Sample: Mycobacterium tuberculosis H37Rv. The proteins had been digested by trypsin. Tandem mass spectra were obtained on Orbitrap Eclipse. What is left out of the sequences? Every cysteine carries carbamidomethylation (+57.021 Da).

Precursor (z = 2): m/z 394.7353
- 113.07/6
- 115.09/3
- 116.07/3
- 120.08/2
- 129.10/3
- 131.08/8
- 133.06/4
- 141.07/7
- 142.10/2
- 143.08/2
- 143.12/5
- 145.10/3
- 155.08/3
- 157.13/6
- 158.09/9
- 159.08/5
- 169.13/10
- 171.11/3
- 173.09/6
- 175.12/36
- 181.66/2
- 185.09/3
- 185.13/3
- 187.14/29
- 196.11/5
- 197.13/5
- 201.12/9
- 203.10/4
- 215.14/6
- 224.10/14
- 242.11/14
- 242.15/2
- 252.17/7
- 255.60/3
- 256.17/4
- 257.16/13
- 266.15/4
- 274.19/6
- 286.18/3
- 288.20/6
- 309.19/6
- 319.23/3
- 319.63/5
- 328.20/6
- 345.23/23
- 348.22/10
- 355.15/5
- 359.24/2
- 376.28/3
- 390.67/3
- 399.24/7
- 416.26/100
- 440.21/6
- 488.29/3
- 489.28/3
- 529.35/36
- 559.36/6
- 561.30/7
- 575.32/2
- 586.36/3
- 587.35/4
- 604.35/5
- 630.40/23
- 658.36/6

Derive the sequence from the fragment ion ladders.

The precursor, m/z 394.7353 with charge state 2+, has neutral mass 787.456 Da.

Here is the y series, read from the C-terminus and starting from water plus a proton (19.018):
y1 175.12: +156.10 = R
y2 274.19: +99.07 = V
y3 345.23: +71.04 = A
y4 416.26: +71.03 = A
y5 529.35: +113.09 = L/I
y6 630.40: +101.05 = T
The whole peptide (MH+) lies 158.06 above the last y ion, matching a mass that would fit A + S, or G + T

Putting the steps together: [158.06 Da]TLAAVR. This is not a full sequence. Any L could be I.

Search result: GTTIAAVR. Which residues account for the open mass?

158.06 Da is GT, whose residues add up to 158.069.
Whole peptide: calculated 787.455 Da, measured 787.456.

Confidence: very high
Labelled peaks:
y1: 175.12
y2: 274.19
y3: 345.23
y4: 416.26
y5: 529.35
y6: 630.40
b2: 159.08
y1-NH3: 158.09
y2-NH3: 257.16
y3-NH3: 328.20
y4-NH3: 399.24
b2-H2O: 141.07
b3-H2O: 242.11
a2: 131.08
int. AA-CO: 115.09
int. AA: 143.08
int. AV-CO: 143.12
int. IA-CO: 157.13
int. AV: 171.11
int. TT-H2O: 185.09
int. IA: 185.13
int. TI-CO: 187.14
int. TI-H2O: 197.13
int. TT: 203.10
int. TI: 215.14
int. AAV: 242.15
int. IAA: 256.17
int. TIA: 286.18